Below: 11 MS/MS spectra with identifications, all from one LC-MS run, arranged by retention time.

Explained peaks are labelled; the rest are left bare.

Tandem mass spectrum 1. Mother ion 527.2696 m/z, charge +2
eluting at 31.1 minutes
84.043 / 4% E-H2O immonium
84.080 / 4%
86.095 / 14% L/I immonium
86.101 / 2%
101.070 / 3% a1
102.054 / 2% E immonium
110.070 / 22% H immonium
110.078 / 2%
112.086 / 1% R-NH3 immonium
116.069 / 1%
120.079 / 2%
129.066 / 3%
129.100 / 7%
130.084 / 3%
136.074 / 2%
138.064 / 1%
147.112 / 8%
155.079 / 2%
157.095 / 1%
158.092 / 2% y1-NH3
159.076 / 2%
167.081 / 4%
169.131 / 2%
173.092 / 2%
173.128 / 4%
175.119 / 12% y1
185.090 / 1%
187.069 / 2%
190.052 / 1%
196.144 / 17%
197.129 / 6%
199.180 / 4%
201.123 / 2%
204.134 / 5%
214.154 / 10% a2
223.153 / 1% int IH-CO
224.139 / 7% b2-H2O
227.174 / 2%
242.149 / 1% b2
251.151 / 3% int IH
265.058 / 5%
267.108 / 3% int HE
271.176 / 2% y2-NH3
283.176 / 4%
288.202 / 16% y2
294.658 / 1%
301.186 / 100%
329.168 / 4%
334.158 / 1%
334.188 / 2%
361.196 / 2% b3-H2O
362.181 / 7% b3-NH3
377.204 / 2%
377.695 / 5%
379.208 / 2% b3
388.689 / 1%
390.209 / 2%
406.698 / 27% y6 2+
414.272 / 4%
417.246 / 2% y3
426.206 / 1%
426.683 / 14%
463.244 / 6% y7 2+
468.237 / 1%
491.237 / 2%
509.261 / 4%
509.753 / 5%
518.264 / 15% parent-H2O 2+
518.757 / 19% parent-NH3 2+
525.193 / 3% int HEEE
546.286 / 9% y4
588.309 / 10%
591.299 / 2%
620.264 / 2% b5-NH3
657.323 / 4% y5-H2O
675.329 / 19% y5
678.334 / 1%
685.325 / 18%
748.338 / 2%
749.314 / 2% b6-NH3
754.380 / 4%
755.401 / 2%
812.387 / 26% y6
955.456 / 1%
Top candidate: QIHEEEIR (confident, 99%)
Modifications: none | Chemical formula: C44H72N14O16 | Protein: Keratin, type II cytoskeletal 8 (Krt8, P11679) | Residues whose order the peaks leave open: none

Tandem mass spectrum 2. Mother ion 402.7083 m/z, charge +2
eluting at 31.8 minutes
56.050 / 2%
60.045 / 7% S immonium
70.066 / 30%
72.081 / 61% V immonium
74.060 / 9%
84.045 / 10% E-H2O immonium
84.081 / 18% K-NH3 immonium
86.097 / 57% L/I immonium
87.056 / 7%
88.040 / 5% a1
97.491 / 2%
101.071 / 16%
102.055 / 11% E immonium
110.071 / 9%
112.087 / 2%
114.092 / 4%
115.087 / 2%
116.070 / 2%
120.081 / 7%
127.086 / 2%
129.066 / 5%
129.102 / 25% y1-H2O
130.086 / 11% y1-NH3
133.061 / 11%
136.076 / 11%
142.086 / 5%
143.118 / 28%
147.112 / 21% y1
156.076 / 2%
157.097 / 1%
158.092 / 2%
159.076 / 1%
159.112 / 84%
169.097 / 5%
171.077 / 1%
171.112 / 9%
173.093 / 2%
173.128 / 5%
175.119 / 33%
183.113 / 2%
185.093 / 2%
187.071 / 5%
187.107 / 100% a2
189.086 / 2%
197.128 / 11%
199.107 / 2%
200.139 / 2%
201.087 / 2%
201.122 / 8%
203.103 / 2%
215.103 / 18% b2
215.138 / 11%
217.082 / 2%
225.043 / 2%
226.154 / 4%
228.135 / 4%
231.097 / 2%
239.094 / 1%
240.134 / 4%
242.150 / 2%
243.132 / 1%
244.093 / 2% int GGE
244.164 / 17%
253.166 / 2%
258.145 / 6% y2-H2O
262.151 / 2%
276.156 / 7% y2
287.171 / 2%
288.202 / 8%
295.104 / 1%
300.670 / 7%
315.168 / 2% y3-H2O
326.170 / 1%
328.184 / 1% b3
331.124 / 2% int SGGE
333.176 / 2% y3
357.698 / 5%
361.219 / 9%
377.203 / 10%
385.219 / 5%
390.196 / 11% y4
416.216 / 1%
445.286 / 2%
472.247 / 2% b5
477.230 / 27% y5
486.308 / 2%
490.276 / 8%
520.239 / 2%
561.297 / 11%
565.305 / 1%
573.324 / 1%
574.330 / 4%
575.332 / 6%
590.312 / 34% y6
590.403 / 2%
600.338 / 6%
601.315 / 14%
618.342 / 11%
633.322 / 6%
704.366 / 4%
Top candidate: DVLSGGEK (confident, 99%)
Modifications: none | Chemical formula: C33H57N9O14 | Residues whose order the peaks leave open: D1-V2

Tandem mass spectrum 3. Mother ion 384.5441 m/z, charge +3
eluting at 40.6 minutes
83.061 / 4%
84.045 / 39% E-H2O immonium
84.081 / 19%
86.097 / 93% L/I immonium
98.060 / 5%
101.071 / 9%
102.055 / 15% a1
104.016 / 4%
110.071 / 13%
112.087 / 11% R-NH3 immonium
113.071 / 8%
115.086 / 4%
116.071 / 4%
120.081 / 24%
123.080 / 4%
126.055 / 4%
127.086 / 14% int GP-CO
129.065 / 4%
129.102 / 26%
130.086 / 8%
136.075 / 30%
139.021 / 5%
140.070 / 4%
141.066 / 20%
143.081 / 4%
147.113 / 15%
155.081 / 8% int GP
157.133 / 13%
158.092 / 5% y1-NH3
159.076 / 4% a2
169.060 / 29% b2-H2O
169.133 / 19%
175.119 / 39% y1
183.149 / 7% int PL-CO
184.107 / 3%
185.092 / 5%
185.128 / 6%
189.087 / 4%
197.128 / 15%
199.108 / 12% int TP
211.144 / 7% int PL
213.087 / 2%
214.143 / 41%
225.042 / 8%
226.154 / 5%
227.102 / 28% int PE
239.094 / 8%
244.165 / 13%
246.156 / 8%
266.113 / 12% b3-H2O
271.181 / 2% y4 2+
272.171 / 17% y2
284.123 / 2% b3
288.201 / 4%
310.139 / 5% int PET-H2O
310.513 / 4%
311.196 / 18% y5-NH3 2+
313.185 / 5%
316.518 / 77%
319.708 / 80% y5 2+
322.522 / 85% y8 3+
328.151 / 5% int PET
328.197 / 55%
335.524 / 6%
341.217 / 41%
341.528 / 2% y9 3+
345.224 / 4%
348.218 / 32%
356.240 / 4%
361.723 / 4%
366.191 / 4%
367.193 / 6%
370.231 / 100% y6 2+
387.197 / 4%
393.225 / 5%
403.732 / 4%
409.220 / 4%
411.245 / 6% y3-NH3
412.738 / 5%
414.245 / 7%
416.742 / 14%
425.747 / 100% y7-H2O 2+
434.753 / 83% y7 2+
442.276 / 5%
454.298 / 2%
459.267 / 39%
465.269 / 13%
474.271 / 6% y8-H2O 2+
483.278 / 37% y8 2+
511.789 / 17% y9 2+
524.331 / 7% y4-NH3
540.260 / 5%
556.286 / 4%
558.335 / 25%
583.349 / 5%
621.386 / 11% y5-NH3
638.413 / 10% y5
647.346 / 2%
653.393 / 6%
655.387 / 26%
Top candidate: EGPETPLRPR (confident, 99%)
Modifications: none | Chemical formula: C49H82N16O16 | Protein: GAS2-like protein 1 (Gas2l1, Q8JZP9) | Residues whose order the peaks leave open: L7-R8

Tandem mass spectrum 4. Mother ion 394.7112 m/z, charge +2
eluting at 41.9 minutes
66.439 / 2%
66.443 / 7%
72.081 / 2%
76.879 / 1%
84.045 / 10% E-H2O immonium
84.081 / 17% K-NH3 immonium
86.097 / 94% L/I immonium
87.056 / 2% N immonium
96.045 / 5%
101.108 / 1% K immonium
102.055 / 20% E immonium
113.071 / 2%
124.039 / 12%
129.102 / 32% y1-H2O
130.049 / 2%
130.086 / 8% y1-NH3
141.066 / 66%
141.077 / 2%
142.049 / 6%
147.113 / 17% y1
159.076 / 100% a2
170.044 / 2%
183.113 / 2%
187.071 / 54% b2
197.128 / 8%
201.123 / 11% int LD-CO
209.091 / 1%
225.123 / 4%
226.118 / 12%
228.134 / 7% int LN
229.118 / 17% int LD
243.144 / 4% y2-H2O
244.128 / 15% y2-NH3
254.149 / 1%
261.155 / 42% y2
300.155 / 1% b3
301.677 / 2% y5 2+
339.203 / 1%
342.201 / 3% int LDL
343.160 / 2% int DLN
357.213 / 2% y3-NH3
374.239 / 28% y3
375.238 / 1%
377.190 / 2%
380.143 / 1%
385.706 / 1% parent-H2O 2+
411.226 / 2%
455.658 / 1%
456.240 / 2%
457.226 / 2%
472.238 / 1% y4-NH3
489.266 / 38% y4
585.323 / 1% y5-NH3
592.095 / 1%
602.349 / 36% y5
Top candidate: GELDLNK (confident, 99%)
Modifications: none | Chemical formula: C33H57N9O13 | Protein: Ankyrin repeat and SAM domain-containing protein 3 (Anks3, Q9CZK6) | Residues whose order the peaks leave open: G1-E2

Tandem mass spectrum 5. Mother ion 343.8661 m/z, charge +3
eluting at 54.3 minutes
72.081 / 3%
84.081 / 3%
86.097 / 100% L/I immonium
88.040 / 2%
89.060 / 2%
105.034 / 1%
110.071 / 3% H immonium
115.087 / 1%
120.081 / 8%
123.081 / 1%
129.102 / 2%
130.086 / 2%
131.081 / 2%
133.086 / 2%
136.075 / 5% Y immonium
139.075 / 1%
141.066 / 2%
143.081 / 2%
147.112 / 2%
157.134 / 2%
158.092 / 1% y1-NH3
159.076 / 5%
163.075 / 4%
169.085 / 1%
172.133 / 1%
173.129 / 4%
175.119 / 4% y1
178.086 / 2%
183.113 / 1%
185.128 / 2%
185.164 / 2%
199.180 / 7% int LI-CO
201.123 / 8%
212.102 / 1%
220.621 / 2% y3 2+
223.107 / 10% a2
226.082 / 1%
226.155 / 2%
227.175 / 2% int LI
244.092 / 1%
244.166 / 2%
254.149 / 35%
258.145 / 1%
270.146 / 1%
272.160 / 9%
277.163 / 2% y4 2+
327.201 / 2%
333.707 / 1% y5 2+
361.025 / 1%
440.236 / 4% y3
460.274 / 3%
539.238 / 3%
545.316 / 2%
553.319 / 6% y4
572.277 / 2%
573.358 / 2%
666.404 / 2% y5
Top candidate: SYLIIHQR (probable, 85%) / SYLLIHQR (unlikely, 10%)
Modifications: none | Chemical formula: C47H76N14O12 | Residues whose order the peaks leave open: S1-L3, H6-Q7

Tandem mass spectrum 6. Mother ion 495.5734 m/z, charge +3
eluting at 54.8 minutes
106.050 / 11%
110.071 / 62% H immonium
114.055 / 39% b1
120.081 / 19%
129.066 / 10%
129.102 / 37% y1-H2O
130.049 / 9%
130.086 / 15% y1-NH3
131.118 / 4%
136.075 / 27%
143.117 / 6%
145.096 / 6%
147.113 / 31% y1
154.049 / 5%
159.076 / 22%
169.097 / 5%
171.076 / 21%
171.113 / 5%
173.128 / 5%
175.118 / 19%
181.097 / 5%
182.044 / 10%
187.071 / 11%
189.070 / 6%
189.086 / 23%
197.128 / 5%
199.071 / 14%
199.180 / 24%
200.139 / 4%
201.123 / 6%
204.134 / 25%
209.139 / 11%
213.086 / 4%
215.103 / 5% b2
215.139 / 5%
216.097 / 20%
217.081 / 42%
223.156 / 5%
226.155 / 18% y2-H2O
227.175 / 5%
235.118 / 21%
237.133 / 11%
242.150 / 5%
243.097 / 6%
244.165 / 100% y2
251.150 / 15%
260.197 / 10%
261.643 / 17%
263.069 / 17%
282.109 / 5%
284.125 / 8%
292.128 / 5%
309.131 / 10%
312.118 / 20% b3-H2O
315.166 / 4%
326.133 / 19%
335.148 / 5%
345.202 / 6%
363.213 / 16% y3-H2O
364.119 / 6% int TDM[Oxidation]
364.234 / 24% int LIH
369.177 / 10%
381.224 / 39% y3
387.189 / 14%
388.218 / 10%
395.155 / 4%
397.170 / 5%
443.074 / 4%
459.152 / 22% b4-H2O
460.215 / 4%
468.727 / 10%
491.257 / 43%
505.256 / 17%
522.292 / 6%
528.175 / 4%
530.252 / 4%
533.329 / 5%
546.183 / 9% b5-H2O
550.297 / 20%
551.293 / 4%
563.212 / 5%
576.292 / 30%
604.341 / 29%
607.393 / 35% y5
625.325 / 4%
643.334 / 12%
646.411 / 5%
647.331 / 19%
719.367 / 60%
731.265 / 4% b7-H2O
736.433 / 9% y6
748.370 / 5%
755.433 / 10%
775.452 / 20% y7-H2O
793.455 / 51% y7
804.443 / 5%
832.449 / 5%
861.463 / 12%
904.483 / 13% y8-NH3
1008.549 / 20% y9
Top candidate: [Acetyl]-ATDM[Oxidation]SQGELIHPK (confident, 99%)
Modifications: acetylation on the N-terminus and oxidation on M4 | Chemical formula: C62H101N17O23S | Protein: Heterochromatin protein 1-binding protein 3 (Hp1bp3, Q3TEA8) | Residues whose order the peaks leave open: D3-M4, S5-Q6
Likely also present: TGIDLGTTGR, charge 2, m/z 495.76; its peaks: b2 159.076, y1 175.118, b4 387.189, y5 491.257, y6 604.341, y7 719.367, y8 832.449

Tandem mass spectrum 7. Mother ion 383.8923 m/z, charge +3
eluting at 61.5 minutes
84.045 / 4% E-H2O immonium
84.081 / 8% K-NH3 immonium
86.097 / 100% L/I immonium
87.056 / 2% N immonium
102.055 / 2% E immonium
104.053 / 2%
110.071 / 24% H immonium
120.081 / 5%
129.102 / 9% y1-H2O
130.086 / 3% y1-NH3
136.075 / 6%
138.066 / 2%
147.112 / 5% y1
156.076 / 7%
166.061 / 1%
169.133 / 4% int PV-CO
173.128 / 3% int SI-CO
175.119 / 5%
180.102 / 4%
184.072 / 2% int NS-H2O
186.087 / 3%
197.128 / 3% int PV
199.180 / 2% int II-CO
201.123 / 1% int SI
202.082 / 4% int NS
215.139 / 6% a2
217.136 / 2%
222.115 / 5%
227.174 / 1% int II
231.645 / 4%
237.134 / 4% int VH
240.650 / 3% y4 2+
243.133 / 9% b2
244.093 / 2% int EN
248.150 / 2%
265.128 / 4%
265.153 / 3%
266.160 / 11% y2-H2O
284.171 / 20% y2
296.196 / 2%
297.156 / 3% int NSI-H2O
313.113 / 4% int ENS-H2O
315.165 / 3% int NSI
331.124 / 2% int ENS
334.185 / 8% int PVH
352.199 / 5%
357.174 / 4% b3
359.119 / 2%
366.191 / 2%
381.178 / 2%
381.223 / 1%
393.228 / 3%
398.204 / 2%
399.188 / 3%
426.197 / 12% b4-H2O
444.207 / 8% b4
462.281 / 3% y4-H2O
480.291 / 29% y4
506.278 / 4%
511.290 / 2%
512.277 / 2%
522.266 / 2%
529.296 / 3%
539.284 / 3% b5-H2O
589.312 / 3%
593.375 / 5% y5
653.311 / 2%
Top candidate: LENSIIPVHK (confident, 99%)
Modifications: none | Chemical formula: C52H88N14O15 | Residues whose order the peaks leave open: L1-E2, P7-V8

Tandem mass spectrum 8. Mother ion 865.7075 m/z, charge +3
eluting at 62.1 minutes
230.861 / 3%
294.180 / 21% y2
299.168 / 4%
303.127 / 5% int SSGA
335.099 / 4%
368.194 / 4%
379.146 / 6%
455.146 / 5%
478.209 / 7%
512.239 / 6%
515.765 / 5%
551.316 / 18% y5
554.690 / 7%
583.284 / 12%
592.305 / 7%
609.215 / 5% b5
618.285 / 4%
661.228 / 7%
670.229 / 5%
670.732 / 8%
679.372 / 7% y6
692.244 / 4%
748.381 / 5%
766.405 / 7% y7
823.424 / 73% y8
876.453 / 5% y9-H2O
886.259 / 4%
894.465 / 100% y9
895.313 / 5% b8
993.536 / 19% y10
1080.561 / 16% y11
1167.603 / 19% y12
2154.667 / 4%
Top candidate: YSQDDNDGGSSSSGASSVAGSQGTVFK (probable, 90%)
Modifications: none | Chemical formula: C104H159N31O47 | Residues whose order the peaks leave open: Y1-D5, N6-G8, G9-A15, G23-V25, F26-K27

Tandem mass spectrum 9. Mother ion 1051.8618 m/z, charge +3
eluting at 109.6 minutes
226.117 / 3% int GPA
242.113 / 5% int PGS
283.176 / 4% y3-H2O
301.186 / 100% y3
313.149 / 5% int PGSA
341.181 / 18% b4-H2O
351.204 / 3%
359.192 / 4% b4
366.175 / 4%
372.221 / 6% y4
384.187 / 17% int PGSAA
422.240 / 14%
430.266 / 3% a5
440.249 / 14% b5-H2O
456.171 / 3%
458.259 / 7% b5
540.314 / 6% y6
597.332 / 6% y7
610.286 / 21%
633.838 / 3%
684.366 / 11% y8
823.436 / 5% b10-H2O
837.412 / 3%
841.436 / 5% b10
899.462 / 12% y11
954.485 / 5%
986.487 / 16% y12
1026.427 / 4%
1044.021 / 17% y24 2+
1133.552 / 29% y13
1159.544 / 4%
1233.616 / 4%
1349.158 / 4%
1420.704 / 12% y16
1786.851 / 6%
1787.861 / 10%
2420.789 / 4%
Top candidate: VTASVPGSAAPEPPGTGASVTSVFSGSASGPAAPGK (probable, 90%)
Modifications: none | Chemical formula: C136H217N37O49 | Protein: Transcription initiation factor TFIID subunit 5 (Taf5, Q8C092) | Residues whose order the peaks leave open: V1-S4, P6-A10, P11-E12, P13-V20, T21-V23, G26-A28, P31-A32, P34-K36

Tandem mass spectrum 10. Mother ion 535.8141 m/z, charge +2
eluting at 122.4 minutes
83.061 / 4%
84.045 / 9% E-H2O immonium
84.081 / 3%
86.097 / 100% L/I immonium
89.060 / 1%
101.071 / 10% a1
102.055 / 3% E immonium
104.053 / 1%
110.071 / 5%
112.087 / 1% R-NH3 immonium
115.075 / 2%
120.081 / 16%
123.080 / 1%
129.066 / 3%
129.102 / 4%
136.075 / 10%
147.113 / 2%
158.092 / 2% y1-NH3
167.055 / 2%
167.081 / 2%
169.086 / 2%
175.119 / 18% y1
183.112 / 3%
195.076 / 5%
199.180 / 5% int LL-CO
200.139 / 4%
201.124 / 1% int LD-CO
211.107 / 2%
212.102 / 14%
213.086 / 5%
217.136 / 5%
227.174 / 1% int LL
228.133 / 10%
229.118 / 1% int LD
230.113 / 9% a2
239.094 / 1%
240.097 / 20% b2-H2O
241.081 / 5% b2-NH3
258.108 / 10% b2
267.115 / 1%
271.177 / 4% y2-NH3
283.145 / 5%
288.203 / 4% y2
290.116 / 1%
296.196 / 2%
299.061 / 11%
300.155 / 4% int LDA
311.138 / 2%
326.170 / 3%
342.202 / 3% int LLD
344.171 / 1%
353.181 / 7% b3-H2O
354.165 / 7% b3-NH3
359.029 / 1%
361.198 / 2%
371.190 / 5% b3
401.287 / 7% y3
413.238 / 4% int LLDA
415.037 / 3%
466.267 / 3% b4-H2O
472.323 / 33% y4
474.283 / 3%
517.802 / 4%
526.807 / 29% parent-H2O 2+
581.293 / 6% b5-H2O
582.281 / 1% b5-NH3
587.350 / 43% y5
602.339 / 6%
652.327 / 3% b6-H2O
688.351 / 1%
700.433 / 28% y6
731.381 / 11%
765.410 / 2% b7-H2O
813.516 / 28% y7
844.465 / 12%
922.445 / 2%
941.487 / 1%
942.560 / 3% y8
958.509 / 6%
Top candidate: QELLDALIR (confident, 99%)
Modifications: none | Chemical formula: C47H83N13O15 | Protein: X-ray repair cross-complementing protein 6 (Xrcc6, P23475) | Residues whose order the peaks leave open: none

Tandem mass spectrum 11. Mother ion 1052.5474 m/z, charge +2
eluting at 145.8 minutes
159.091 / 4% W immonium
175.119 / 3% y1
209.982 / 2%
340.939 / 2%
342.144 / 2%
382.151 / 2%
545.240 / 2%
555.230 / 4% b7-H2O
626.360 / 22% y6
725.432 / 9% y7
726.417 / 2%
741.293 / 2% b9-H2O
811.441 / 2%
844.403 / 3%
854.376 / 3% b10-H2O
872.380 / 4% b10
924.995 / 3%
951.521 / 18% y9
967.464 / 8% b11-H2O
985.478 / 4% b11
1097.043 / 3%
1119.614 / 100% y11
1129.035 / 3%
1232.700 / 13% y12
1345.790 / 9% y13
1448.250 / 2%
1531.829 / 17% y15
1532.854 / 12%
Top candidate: GSGGAGWGELLPAPEVPGPLSR (probable, 90%)
Modifications: none | Chemical formula: C94H146N26O29 | Protein: Coiled-coil domain-containing protein 120 (Ccdc120, A2AEV7) | Residues whose order the peaks leave open: G1-W7, G8-E9, P12-A13, P14-E15, P17-S21

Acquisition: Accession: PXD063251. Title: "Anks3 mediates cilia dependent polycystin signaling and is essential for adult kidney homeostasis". organism=Mus musculus. The study asks how Anks3 mediates cilia-dependent polycystin signaling in the kidney. Anks3 was immunoprecipitated from primary kidney cell cultures of an inducible Pkd1 conditional mouse line, with (Pkd1 knockout) or without (wild type) in vitro doxycycline induction, three mice each. The Anks3 interactors and phosphorylation changes were compared by label-free proteomics. Experimental condition: strain: Pkd1 flox/flox; Pax8rtTA; TetOCre; material: primary kidney cell culture; extract: anti-Anks3 immunoprecipitate, 75 kDa gel band. Protease for the digest: trypsin. Analysis was carried out on Q Exactive Plus.